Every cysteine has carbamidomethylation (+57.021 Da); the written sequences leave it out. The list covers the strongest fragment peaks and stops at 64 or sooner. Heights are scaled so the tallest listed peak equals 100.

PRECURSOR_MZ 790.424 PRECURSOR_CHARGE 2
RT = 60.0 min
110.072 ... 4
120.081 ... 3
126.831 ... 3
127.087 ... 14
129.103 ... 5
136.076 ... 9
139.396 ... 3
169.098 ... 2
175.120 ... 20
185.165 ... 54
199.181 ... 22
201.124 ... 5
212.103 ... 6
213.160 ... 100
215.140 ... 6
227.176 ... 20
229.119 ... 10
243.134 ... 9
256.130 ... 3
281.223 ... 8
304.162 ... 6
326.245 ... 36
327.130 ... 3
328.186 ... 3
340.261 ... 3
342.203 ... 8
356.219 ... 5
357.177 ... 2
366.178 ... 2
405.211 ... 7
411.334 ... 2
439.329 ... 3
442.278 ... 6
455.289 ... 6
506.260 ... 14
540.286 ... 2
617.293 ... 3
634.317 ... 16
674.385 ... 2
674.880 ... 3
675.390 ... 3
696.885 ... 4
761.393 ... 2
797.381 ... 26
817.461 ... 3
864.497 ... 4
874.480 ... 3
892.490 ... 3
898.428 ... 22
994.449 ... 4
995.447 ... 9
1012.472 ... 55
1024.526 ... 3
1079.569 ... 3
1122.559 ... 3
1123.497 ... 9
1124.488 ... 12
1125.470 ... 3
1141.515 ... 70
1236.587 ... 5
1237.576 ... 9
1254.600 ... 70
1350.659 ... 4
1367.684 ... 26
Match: VLILENTYQTTER 99%
Molecular formula: C69H114N18O24
Share of listed intensity explained: 83%
Source protein: Polyamine aminopropyltransferase (speE, A0A8T4H2W2)
Location: 46-58
Measured neutral mass: 1578.833 Da
Stretches of unproven order: V1-L2
Marked peaks: 175.120 (y1), 304.162 (y2), 405.211 (y3), 506.260 (y4), 634.317 (y5), 797.381 (y6), 898.428 (y7), 1012.472 (y8), 1141.515 (y9), 1254.600 (y10), 1367.684 (y11), 213.160 (b2), 326.245 (b3), 439.329 (b4), 617.293 (y5-NH3), 995.447 (y8-NH3), 1123.497 (y9-H2O), 1124.488 (y9-NH3), 1236.587 (y10-H2O), 1237.576 (y10-NH3), 1350.659 (y11-NH3), 185.165 (a2), 411.334 (a4), 199.181 (int(LI-CO)), 215.140 (int(LE-CO)), 227.176 (int(LI)), 243.134 (int(LE)), 340.261 (int(LIL)), 356.219 (int(ILE)), 357.177 (int(LEN)), 136.076 (immonium Y)

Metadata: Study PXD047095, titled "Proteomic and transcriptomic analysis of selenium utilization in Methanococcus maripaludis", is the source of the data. Sample source (organism): Methanococcus maripaludis. Conditions of this sample: strain: JJ (DSM 2067); genome: CP026606; material: cells; medium: McSe medium. Digested with trypsin. Fragment spectra were generated by HCD and measured on Q Exactive.